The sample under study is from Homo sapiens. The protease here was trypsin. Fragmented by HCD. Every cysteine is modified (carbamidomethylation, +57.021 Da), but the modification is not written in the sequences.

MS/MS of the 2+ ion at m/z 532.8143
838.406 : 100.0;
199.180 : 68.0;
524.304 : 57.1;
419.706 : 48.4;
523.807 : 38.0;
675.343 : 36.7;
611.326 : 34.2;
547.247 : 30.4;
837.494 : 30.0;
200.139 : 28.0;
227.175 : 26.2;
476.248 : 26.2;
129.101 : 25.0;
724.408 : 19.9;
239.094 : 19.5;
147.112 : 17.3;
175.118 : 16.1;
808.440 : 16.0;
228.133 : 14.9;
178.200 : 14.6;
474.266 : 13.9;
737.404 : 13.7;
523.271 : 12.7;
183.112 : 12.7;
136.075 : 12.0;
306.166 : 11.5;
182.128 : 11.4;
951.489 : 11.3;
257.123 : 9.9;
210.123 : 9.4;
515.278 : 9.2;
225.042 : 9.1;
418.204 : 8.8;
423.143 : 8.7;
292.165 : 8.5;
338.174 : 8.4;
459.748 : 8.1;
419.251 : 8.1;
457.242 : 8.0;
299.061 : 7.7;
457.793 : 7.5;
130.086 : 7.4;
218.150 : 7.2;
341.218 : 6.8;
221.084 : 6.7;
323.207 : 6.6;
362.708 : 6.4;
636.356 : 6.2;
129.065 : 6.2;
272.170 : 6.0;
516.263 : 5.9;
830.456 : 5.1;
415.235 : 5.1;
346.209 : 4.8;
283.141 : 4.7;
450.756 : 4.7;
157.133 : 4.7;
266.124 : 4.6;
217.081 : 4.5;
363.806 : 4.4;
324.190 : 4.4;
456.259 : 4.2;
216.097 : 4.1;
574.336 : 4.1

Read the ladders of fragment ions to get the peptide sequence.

With m/z 532.8143 and charge 2+, the precursor has a neutral mass of 1063.614 Da.

The y-ion series, read from the C-terminus, with a start of 19.018 (water plus a proton):
y1 147.112: +128.094 = K
y2 218.150: +71.038 = A
y3 346.209: +128.059 = Q
y4 474.266: +128.057 = Q
y5 611.326: +137.060 = H
y6 724.408: +113.082 = L/I
y7 837.494: +113.086 = L/I
Subtract the last y ion from the whole peptide (MH+): 227.13 = a gap consistent with A + R, or L/I + N, or Q + V

b ladder, read from the N-terminal end, beginning with a proton (1.007):
b2 228.133: +227.126 = a gap consistent with A + R, or L/I + N, or Q + V
b3 341.218: +113.085 = L/I

The steps fix <gap 227.126>LLHQQAK, where a mass stands for residues that they leave open. L is written for L/I.

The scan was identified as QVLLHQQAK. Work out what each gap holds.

227.126 = QV (calculated 227.127)
Its calculated mass is 1063.614 Da, and the precursor gives 1063.614.

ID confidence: near certain
Identified fragments: y1-H2O (129.101), y1-NH3 (130.086), y1 (147.112), a2 (200.139), b2-H2O (210.123), y2 (218.150), b2 (228.133), y5²⁺ (306.166), b3-H2O (323.207), b3-NH3 (324.190), b3 (341.218), y3 (346.209), y6²⁺ (362.708), b7-H2O²⁺ (415.235), y7²⁺ (419.251), b8-H2O²⁺ (450.756), y4-H2O (456.259), y4-NH3 (457.242), y4 (474.266), prec-H2O²⁺ (523.807), prec-NH3²⁺ (524.304), b5-NH3 (574.336), y5 (611.326), y6 (724.408), b7-NH3 (830.456), y7 (837.494)